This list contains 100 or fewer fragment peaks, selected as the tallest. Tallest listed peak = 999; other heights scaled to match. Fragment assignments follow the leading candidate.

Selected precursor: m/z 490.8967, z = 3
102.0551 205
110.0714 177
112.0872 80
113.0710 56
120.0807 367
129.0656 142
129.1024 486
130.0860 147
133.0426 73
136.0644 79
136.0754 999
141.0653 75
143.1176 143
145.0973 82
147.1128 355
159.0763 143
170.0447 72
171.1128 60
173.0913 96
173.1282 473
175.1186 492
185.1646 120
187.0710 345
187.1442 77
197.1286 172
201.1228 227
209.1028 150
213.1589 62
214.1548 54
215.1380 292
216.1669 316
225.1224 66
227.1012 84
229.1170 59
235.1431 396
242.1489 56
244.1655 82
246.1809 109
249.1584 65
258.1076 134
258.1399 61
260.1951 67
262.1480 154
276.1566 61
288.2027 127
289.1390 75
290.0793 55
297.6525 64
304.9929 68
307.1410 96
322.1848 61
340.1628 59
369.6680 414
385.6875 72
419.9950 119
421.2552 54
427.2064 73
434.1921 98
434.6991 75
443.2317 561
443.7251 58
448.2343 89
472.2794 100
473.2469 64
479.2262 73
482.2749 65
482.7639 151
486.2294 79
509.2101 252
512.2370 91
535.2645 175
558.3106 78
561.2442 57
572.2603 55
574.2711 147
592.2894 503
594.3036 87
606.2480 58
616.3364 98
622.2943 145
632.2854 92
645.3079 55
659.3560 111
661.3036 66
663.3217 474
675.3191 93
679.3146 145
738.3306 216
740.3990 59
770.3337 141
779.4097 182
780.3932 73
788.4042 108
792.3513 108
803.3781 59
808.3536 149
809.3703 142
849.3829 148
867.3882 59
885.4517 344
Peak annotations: Imm-E (102.0551); Imm-H (110.0714); Imm-R-NH3 (112.0872); Imm-C(cam) (133.0426); y1 (175.1186); b2 (209.1028); int(GEA) (258.1076); y2 (288.2027); b7++ (340.1628); y3 (448.2343); b5 (509.2101); y4 (535.2645); y5-H2O (574.2711); y5 (592.2894); b6 (622.2943); y6-H2O (645.3079); b7-H2O (661.3036); y6 (663.3217); b7 (679.3146); b8 (808.3536); y8 (849.3829)
Best hit: AHGQDLGEAGSC[Carbamidomethyl]IR (prob. 99%)
Molecular formula: C58H95N21O22S
Intensity explained: 25%
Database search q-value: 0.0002

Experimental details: Protease used: trypsin. Fragmentation was carried out by HCD, with Q Exactive HF-X as the instrument.